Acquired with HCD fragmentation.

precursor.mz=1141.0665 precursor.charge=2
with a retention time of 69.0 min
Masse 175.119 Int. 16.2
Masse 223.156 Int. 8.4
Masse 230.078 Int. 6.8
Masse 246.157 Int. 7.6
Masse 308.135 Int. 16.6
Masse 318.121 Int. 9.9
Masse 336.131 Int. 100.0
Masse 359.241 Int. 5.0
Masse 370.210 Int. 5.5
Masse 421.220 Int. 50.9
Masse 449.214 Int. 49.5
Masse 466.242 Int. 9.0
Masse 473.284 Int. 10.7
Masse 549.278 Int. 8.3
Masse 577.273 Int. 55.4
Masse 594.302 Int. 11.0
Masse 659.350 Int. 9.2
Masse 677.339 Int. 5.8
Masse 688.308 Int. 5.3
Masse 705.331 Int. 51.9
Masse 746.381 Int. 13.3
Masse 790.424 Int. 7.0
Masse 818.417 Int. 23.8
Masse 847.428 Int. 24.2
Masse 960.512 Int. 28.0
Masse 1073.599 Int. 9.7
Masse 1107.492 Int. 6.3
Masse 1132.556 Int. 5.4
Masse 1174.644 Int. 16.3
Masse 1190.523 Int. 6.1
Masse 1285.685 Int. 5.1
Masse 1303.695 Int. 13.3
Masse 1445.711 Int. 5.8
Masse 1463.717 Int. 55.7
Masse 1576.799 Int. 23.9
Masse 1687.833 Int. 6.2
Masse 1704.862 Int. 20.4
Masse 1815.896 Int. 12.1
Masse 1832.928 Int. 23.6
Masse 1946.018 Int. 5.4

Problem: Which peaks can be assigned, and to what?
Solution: 175.119 = y1; 246.157 = y2; 308.135 = a3; 318.121 = b3-H2O; 336.131 = b3; 359.241 = y3; 370.210 = int. IQQ; 421.220 = a4; 449.214 = b4; 466.242 = int. SHIQ; 473.284 = y4; 549.278 = a5; 577.273 = b5; 659.350 = y6; 677.339 = a6; 688.308 = b6-NH3; 705.331 = b6; 746.381 = y7; 790.424 = a7; 818.417 = b7; 847.428 = y8; 960.512 = y9; 1073.599 = y10; 1107.492 = b9; 1132.556 = p-NH3++; 1174.644 = y11; 1190.523 = b10-H2O; 1285.685 = y12-H2O; 1303.695 = y12; 1445.711 = y13-H2O; 1463.717 = y13; 1576.799 = y14; 1687.833 = y15-NH3; 1704.862 = y15; 1815.896 = y16-NH3; 1832.928 = y16; 1946.018 = y17

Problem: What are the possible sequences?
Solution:
- [-17.0265]-QSHIQQIC[+57.0215]ETILTSGENLAR, near certain, 99%

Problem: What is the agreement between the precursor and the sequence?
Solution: Error in ppm: +0.7 (calculated m/z 1141.0657).

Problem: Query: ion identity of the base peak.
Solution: The ion observed at m/z 336.131 is b3. It represents the first 3 residues (QSH), charge 1+.

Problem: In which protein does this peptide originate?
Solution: Glutathione S-transferase LANCL1 (LANCL1, O43813), residues 176 to 195.

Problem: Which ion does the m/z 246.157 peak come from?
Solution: The peak at m/z 246.157 comes from y2, that is, the last 2 residues (AR), charge 1+.